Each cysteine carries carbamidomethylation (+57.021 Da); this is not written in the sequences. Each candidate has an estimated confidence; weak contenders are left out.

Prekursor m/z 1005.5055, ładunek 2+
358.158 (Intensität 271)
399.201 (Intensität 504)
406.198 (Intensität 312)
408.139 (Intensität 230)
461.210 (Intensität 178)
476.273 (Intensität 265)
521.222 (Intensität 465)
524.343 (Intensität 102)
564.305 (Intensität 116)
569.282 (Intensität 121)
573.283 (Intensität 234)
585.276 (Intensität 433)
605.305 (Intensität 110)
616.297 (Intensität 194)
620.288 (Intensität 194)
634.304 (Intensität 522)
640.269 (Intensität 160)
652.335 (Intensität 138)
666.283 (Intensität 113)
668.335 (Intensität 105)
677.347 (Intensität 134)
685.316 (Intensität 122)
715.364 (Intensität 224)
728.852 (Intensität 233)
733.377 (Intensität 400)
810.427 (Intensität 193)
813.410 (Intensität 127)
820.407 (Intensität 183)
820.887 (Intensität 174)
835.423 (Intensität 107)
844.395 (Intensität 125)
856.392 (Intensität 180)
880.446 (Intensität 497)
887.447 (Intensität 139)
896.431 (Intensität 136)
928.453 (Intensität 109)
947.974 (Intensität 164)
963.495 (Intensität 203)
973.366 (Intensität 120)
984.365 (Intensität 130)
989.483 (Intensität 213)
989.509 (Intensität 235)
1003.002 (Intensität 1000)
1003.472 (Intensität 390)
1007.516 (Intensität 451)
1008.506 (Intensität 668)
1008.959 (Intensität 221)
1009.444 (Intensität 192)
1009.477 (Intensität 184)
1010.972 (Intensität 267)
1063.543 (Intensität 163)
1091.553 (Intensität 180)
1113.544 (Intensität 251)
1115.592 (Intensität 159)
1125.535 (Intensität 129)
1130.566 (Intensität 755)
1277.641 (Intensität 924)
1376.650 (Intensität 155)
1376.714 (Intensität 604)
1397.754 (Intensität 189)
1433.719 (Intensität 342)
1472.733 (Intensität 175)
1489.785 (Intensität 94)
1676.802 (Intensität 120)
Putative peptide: IDEYIVFQPLDSNEISK [confident, 99%]
Formula: C91H140N20O31
Theoretical neutral mass: 2008.9993 Da
Error: -1.4 ppm
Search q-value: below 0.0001
Neutral mass: 2008.996 Da
Stretches of unproven order: I1-E3, P9-D11, S12-N13, E14-K17
Peak identities: 358.16 (b3), 406.20 (internal EYI), 408.14 (internal DEY), 476.27 (y4), 521.22 (b4), 573.28 (y5-17), 616.30 (b5-18), 634.30 (b5), 677.35 (y6), 715.36 (b6-18), 733.38 (b6), 880.45 (b7), 887.45 (y8-18), 1008.51 (b8), 1113.54 (y10-17), 1130.57 (y10), 1277.64 (y11), 1376.71 (y12), 1489.79 (y13)

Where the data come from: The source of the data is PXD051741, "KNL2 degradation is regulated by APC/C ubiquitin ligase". This sample is of Arabidopsis thaliana origin. The sample: extract: IgG bead affinity purification, in-gel tryptic digest. Digestion of the proteins employed trypsin. Source instrument: maXis.